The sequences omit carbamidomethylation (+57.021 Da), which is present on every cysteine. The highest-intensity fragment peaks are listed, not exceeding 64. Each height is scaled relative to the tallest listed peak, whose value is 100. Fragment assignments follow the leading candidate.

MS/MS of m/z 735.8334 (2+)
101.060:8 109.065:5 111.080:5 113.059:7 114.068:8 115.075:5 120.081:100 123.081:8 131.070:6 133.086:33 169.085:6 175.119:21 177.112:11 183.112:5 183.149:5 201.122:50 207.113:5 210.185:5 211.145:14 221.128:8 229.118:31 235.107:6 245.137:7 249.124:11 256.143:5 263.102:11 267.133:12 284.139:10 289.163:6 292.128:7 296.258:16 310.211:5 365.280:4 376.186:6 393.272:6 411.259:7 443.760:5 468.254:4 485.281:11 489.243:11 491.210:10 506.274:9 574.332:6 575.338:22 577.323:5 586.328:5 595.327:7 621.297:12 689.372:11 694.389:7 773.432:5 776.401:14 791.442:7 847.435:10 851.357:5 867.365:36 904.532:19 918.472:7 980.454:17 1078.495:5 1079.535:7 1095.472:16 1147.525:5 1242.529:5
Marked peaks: y1 +R 175.119 | y3 +W(diox)L 506.274 | y4 +D 621.297 | y6 +MD 867.365 | y7 +I 980.454 | y8 +D 1095.472 | y9 +F 1242.529 | b2 +DL 229.118 | b3 +F 376.186 | b4 +D 491.210 | y3-NH3 489.243 | a2 201.122 | internal FD-CO 235.107 | internal FD 263.102 | Imm-F 120.081
Peptide call: DLFDIMDDW(diox)LR [probable]
Mods: dioxidation on W9; Monoisotopic mass: 1469.6497 Da; Bonds covered: 7 of 10; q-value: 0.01; Protein match: Photosystem II D2 protein (psbD, P56761); Protein positions: 14-24; Species: Arabidopsis thaliana; Observed mass: 1469.652 Da

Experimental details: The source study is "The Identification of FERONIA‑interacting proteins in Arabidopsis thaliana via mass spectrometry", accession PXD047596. The sample comes from Arabidopsis thaliana. enzyme=trypsin. These are HCD spectra acquired on Q Exactive HF-X.